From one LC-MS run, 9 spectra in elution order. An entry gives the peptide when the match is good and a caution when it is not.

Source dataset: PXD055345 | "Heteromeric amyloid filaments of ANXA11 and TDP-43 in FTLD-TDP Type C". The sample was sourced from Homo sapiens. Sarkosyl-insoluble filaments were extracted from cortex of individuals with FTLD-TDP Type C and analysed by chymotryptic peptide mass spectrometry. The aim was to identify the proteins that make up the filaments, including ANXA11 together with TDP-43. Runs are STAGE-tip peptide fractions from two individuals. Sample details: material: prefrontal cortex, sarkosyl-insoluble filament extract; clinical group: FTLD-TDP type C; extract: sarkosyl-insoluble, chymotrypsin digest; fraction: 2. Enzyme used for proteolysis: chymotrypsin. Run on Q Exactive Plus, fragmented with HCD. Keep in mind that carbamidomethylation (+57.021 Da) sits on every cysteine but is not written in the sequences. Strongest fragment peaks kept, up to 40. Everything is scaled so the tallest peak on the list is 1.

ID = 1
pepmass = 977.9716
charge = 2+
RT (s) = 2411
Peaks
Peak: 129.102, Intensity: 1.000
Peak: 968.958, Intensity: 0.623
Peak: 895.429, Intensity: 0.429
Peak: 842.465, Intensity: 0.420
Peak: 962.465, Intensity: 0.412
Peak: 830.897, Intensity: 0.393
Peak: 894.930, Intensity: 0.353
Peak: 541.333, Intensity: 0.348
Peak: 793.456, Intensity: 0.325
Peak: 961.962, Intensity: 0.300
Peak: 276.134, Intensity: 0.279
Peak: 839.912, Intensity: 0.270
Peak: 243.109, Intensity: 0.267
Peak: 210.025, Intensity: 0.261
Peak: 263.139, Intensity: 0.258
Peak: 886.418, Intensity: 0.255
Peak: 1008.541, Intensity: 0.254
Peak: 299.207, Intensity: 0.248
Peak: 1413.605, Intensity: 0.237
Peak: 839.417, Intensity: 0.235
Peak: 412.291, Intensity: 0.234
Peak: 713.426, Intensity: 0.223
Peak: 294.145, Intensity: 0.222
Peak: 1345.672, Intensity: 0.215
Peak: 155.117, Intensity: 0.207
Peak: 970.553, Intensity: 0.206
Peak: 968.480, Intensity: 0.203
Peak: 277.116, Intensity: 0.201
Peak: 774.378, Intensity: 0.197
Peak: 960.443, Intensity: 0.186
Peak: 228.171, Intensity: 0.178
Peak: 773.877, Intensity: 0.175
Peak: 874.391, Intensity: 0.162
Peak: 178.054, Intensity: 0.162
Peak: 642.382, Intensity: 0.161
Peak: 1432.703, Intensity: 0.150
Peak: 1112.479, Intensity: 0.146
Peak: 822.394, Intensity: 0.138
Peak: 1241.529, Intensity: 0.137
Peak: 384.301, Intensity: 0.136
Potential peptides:
1) KVALETAEKCSQSNNQF isolated at M+1 99%
Annotation:
  294.145 y2
  1112.479 y9
  1241.529 y10
  1413.605 y12
  228.171 b2
  299.207 b3
  412.291 b4
  541.333 b5
  642.382 b6
  713.426 b7
  842.465 b8
  970.553 b9
  1345.672 b12
  1432.703 b13
  773.877 b14++
  830.897 b15++
  894.930 b16++
  276.134 y2-H2O
  277.116 y2-NH3
  822.394 b15-NH3++
  886.418 b16-NH3++
  968.480 precursor-H2O++
  968.958 precursor-NH3++
  243.109 NQ internal
  774.378 b14++ isotope
  895.429 b16++ isotope

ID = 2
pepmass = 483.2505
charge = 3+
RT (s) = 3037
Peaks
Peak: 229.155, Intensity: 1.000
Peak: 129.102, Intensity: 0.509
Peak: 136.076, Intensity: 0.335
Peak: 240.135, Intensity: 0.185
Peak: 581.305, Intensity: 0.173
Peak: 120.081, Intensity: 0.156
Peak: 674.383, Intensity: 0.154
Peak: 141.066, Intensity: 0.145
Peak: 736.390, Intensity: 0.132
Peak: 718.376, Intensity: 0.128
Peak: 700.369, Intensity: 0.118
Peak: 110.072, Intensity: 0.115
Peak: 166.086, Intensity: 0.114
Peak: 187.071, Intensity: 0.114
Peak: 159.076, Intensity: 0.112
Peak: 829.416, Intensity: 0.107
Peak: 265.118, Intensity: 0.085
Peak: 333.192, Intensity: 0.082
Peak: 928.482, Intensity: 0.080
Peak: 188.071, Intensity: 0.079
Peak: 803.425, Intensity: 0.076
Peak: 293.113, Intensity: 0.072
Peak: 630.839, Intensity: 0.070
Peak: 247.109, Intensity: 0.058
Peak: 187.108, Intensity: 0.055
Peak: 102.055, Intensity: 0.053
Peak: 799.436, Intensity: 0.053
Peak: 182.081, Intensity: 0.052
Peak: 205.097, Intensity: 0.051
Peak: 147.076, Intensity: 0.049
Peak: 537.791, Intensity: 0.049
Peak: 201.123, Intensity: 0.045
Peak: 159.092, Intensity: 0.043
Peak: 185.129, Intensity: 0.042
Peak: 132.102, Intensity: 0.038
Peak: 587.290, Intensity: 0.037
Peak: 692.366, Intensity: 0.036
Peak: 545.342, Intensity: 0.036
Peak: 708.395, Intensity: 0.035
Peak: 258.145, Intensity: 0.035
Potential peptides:
1) ADVSSRANAIEKW isolated at M+1 90%
Annotation:
  205.097 y1
  333.192 y2
  537.791 y9++
  581.305 y10++
  630.839 y11++
  187.071 b2
  159.076 a2
  258.145 a3
  102.055 imm(E)
  159.092 imm(W)

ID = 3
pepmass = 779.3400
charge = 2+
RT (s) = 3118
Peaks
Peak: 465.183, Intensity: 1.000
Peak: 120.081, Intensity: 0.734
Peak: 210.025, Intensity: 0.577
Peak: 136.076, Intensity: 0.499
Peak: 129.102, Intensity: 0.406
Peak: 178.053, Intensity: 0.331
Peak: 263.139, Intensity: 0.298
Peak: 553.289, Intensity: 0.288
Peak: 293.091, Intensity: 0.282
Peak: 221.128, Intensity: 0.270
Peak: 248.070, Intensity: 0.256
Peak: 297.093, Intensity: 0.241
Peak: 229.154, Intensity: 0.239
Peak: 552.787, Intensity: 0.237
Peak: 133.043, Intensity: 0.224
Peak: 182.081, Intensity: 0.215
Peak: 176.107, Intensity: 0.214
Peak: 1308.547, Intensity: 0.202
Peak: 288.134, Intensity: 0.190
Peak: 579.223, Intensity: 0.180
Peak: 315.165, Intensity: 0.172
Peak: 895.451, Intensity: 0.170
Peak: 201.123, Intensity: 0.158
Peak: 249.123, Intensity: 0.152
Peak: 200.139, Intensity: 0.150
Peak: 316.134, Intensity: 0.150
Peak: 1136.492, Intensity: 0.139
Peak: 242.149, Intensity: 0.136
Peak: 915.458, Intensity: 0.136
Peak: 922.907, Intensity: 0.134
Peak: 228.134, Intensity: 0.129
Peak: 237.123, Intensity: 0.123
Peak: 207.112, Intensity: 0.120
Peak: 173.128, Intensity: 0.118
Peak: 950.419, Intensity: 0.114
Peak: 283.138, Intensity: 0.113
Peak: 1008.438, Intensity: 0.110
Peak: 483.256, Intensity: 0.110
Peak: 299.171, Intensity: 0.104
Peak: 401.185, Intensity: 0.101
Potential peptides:
1) FTGDGAYRTEGGYY isolated at M+1 80%
Annotation:
  182.081 y1
  1008.438 y8
  1136.492 y10
  1308.547 y12
  249.123 b2
  288.134 b3-H2O
  221.128 a2
  120.081 imm(F)
  136.076 imm(Y)

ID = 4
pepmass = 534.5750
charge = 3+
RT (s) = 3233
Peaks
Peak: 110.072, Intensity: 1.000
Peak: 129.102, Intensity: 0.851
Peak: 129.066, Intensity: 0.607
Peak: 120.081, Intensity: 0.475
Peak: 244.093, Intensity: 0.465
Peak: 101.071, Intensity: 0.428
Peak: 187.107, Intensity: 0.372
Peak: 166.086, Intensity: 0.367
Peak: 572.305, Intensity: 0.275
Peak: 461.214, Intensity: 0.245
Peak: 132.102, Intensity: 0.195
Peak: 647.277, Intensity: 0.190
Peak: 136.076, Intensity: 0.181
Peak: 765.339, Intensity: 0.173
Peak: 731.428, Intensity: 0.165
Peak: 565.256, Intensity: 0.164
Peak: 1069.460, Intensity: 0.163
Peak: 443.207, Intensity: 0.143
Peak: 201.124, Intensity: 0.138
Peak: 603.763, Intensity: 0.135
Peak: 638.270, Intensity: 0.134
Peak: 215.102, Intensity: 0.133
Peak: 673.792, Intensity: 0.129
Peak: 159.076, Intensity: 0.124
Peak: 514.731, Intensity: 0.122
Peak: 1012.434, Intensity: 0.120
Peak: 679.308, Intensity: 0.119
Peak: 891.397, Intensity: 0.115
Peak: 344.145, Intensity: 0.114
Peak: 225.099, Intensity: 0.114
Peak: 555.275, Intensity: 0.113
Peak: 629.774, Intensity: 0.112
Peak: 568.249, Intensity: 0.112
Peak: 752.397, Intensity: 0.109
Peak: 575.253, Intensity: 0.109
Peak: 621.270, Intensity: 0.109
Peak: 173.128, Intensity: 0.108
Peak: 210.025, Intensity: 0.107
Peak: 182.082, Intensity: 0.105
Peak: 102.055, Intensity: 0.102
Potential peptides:
1) AGDVETHAEMVHSAF isolated at M+1 99%
Annotation:
  166.086 y1
  461.214 y4
  891.397 y8
  514.731 y9++
  565.256 y10++
  629.774 y11++
  679.308 y12++
  765.339 y14++
  129.066 b2
  244.093 b3
  443.207 y4-H2O
  673.792 b13-H2O++
  101.071 a2
  159.076 SA internal
  187.107 DV-CO internal
  215.102 DV internal
  225.099 HS internal
  344.145 DVE internal
  102.055 imm(E)
  110.072 imm(H)
  120.081 imm(F)

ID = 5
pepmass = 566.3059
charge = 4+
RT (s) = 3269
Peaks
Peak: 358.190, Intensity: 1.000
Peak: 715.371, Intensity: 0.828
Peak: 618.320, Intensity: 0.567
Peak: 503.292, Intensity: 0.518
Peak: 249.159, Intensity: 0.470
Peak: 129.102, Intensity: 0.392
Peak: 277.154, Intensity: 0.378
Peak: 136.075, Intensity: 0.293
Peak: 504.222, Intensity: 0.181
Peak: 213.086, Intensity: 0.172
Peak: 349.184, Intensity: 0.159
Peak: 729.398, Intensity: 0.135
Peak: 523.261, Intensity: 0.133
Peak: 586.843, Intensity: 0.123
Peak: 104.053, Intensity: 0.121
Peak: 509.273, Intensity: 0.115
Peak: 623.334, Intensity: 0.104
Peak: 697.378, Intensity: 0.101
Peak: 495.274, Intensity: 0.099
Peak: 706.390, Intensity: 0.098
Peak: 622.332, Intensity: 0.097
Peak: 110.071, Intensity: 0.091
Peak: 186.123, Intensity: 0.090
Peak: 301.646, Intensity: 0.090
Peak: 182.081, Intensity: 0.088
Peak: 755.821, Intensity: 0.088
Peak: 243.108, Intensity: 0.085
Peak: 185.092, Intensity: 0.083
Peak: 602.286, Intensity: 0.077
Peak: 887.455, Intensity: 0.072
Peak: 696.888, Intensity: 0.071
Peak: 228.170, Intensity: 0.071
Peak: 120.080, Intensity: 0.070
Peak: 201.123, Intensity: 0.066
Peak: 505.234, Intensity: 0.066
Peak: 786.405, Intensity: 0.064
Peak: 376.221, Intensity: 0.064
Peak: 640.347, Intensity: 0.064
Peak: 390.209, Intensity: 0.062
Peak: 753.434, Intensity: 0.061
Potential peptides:
1) YIVKQGKINQMATAPDSQRL isolated at M+1 90%
Annotation:
  503.292 y4
  618.320 y5
  715.371 y6
  358.190 y6++
  786.405 y7
  887.455 y8
  277.154 b2
  376.221 b3
  586.843 b10++
  349.184 y6-H2O++
  729.398 b13-H2O++
  249.159 a2
  185.092 PD-CO internal
  186.123 GK internal
  213.086 PD internal
  228.170 VK internal
  243.108 NQ internal
  104.053 imm(M)
  136.075 imm(Y)

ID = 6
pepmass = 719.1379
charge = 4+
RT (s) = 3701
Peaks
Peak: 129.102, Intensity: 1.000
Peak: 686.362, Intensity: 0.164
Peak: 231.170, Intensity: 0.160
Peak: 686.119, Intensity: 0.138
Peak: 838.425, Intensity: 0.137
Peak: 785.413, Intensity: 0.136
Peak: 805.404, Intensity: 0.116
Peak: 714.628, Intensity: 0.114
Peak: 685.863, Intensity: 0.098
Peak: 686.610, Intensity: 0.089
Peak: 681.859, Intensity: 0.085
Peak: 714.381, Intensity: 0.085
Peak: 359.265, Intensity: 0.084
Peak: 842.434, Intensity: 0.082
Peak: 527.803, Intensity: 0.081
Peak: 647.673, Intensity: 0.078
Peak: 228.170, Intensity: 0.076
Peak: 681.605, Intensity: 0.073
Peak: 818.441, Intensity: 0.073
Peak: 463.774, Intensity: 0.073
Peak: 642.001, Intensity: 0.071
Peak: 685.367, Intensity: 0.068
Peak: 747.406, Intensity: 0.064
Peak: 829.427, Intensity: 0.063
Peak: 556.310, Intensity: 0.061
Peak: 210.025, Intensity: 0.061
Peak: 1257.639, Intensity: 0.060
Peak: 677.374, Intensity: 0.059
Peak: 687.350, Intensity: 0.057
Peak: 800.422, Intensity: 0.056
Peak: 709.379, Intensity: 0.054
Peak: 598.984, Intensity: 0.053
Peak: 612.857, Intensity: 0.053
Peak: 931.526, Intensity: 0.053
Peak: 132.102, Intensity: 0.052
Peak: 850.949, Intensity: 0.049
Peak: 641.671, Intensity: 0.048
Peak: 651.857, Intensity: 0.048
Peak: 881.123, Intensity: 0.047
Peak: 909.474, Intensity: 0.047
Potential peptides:
1) KANLEKNKQGLETDNKELACEVKVL isolated at M+2 99%
Annotation:
  132.102 y1
  231.170 y2
  359.265 y3
  747.406 y6
  818.441 y7
  931.526 y8
  651.857 y11++
  909.474 y16++
  686.610 y24++++
  556.310 b5
  463.774 b8++
  527.803 b9++
  612.857 b11++
  677.374 b12++
  785.413 b14++
  842.434 b15++
  647.673 b17+++
  685.367 b18+++
  805.404 b21+++
  838.425 b22+++
  881.123 b23+++
  714.381 precursor-NH3++++
  228.170 VK internal
  714.628 precursor-NH3++++ isotope

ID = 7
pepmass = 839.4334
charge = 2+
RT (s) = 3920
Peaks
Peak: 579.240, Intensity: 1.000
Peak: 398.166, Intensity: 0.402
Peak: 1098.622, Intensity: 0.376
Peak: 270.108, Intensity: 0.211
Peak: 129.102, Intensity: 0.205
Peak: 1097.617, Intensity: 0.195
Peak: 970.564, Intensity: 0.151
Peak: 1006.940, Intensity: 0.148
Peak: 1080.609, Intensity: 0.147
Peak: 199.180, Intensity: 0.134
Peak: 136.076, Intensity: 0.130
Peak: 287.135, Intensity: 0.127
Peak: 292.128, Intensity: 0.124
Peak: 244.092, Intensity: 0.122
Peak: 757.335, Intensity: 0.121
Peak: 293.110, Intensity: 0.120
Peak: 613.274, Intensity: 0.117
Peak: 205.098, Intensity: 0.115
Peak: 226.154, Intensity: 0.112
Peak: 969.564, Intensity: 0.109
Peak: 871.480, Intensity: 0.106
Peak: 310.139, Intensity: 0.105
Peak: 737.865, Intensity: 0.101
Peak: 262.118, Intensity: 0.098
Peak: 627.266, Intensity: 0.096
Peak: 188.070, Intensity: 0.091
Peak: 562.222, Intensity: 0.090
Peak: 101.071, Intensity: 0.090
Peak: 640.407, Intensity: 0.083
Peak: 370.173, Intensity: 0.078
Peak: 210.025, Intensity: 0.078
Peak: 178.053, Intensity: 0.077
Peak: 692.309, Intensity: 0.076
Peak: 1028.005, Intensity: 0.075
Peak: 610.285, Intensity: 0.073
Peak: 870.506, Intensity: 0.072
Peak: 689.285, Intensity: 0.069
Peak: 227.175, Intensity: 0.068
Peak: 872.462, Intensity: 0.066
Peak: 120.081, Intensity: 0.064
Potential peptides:
1) LLGEKVTEVQPGDQY isolated at M+2 90%
Annotation:
  310.139 y2
  579.240 y5
  227.175 b2
  640.407 b6
  969.564 b9
  1097.617 b10
  292.128 y2-H2O
  293.110 y2-NH3
  689.285 y6-H2O
  199.180 a2
  270.108 PGD internal
  398.166 QPGD internal
  101.071 imm(Q)
  136.076 imm(Y)
  970.564 b9 isotope
  1098.622 b10 isotope

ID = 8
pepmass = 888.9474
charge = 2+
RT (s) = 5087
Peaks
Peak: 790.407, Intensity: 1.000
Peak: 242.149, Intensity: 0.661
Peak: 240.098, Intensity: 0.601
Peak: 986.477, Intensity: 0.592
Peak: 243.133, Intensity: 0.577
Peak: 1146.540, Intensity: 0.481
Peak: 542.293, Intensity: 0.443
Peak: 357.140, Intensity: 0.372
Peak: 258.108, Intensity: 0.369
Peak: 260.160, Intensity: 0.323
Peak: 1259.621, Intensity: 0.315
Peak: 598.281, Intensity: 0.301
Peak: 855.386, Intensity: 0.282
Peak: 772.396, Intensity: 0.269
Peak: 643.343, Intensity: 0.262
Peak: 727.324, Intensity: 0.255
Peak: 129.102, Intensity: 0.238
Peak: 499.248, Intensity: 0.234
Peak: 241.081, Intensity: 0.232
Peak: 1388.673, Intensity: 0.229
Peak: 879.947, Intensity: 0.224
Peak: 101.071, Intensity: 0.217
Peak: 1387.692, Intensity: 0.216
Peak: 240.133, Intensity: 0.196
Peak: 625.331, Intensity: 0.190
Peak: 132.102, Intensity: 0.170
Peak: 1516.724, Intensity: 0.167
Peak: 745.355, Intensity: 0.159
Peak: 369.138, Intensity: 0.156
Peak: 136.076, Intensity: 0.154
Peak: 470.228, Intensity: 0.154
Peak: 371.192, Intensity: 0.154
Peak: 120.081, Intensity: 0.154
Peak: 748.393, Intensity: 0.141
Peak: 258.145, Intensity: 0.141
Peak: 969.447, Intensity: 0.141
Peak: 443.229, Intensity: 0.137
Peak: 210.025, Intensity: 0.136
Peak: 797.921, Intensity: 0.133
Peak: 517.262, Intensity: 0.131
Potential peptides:
1) KEQGVTFPSGDIQEQL isolated at M+1 99%
Annotation:
  132.102 y1
  260.160 y2
  517.262 y4
  986.477 y9
  258.145 b2
  443.229 b4
  542.293 b5
  643.343 b6
  790.407 b7
  1146.540 b11
  1259.621 b12
  1387.692 b13
  1516.724 b14
  242.149 y2-H2O
  243.133 y2-NH3
  371.192 y3-H2O
  499.248 y4-H2O
  969.447 y9-NH3
  240.133 b2-H2O
  625.331 b6-H2O
  772.396 b7-H2O
  240.098 EQ-H2O internal
  258.108 EQ internal
  357.140 PSGD internal
  598.281 PSGDIQ internal
  101.071 imm(Q)
  120.081 imm(F)

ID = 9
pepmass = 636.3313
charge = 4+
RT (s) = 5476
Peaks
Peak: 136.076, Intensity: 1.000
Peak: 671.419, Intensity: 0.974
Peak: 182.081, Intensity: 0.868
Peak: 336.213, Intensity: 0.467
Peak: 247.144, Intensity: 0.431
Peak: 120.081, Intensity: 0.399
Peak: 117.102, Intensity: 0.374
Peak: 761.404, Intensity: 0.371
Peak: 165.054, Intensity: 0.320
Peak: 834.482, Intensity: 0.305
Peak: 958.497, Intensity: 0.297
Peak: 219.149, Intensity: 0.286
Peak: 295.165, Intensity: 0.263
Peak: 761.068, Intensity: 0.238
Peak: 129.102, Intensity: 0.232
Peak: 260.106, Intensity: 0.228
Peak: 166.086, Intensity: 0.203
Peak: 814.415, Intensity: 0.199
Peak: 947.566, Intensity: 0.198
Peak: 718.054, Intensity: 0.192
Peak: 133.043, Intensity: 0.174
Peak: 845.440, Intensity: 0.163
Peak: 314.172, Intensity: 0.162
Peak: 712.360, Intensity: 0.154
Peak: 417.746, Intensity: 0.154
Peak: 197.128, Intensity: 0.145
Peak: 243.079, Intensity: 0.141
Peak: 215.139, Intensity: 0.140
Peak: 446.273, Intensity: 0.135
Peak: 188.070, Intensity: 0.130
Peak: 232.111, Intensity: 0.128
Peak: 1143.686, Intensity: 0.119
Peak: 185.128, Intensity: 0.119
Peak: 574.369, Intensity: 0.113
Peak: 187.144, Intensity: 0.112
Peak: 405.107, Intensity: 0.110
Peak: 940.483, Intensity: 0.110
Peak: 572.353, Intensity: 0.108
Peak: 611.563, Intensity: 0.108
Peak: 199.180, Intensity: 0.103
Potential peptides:
1) VCEDVNVDRFYPVLYPKASRL isolated at M+2 90%
Annotation:
  446.273 y4
  574.369 y5
  671.419 y6
  336.213 y6++
  834.482 y7
  417.746 y7++
  947.566 y8
  1143.686 y10
  572.353 y10++
  718.054 y18+++
  761.068 y19+++
  814.415 y20+++
  260.106 b2
  232.111 a2
  197.128 PV internal
  405.107 CED internal
  120.081 imm(F)
  133.043 imm(C(cam))
  136.076 imm(Y)
  761.404 y19+++ isotope